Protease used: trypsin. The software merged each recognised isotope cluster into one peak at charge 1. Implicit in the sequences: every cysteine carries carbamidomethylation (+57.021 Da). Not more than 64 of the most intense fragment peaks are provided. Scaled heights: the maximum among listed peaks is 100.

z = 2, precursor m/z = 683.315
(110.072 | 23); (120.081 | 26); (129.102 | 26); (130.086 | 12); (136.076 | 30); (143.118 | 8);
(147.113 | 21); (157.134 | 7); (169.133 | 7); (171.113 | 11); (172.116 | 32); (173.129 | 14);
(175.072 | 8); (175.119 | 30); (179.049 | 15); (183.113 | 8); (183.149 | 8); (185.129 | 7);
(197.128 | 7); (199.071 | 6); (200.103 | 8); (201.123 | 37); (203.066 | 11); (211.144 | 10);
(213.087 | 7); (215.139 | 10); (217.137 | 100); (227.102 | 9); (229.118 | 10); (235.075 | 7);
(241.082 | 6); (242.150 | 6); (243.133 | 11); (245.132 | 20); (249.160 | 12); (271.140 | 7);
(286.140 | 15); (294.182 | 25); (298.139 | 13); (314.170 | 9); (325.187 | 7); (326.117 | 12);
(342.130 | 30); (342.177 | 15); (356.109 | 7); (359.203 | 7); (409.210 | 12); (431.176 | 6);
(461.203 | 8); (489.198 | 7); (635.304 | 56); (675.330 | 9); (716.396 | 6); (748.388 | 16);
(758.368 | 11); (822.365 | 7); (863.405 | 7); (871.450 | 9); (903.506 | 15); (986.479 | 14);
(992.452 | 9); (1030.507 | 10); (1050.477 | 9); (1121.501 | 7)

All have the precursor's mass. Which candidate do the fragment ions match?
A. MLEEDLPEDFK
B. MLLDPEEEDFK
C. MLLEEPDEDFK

Answer: A
The number of matched b and y ions is 8 for A, 5 for B and 5 for C.

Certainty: confident
What each peak is: 120.081 (imm F) | 129.102 (y1-H2O) | 130.086 (y1-NH3) | 147.113 (y1) | 217.137 (a2) | 245.132 (b2) | 294.182 (y2) | 342.130 (int PED) | 409.210 (y3) | 489.198 (int PEDF) | 635.304 (y5) | 748.388 (y6) | 992.452 (y8) | 1121.501 (y9)